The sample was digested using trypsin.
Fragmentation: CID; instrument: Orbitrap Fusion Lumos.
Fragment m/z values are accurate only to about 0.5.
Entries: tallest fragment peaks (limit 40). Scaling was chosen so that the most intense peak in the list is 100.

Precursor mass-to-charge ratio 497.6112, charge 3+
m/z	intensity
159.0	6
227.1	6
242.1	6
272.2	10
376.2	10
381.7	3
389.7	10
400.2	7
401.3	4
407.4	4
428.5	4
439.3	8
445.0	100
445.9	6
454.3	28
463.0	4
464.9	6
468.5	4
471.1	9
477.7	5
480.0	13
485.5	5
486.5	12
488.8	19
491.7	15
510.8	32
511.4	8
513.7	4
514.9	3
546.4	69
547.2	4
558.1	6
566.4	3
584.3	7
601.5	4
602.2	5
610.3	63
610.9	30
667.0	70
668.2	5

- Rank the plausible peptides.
  SALQALEMDRK[TMT6plex]
Posterior probability: 99%

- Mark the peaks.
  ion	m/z
y1	376.2
y4^2	389.7
y5^2	454.3
y6^2	510.8
y7^2	546.4
y8^2	610.3
y9^2	667.0
y9^3	445.0
b2	159.0
b3	272.2
b4	400.2
b6	584.3
b9^2	480.0
b5 or b9-18^2	471.1
prec-18^3	491.7

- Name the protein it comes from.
  Spliceosome associated factor 3, U4/U6 recycling protein (SART3, Q15020), residues 758 to 768.

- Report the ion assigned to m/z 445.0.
  At m/z 445.0: y9^3, corresponding to the last 9 residues (LQALEMDRK), charge 3+.

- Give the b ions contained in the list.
  b2, b3, b4, b6 and b9.

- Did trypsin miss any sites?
  Yes, 1; the enzyme did not cut after R10.